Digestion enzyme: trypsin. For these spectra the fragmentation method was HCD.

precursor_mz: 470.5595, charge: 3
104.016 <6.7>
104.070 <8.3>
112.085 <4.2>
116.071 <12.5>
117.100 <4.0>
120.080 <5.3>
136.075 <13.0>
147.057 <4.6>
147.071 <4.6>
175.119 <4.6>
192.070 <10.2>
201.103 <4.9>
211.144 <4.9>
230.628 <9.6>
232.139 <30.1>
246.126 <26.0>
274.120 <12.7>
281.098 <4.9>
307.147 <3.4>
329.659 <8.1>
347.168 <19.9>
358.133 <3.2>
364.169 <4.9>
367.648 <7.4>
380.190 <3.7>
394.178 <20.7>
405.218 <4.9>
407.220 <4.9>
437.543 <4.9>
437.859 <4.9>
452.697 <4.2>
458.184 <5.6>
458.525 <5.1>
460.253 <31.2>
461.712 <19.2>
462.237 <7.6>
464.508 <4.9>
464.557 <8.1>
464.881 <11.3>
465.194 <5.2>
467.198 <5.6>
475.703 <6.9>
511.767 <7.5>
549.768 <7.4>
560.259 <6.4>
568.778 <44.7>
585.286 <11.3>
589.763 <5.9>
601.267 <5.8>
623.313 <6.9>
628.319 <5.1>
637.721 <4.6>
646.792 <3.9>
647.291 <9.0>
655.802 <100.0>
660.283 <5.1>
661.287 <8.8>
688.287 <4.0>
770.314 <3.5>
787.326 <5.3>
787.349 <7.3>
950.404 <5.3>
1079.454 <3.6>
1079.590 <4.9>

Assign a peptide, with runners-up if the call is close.
VC(+71.04)NRNEYLDGR
Confidence: strong
Close rivals: none

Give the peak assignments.
  175.119 y1+
  232.139 y2+
  347.168 y3+
  460.253 y4+
  230.628 y4++
  623.313 y5+
  568.778 y9++
  655.802 y10++
  274.120 b2+
  329.659 b5++
  787.349 b6+
  394.178 b6++
  950.404 b7+
  475.703 b7++
  589.763 b9++
  560.259 y9-NH3++
  646.792 y10-H2O++
  647.291 y10-NH3++
  770.314 b6-NH3+
  467.198 b7-NH3++
  246.126 a2+
  464.557 p-H2O+++
  464.881 p-NH3+++
  112.085 Imm-R-NH3
  136.075 Imm-Y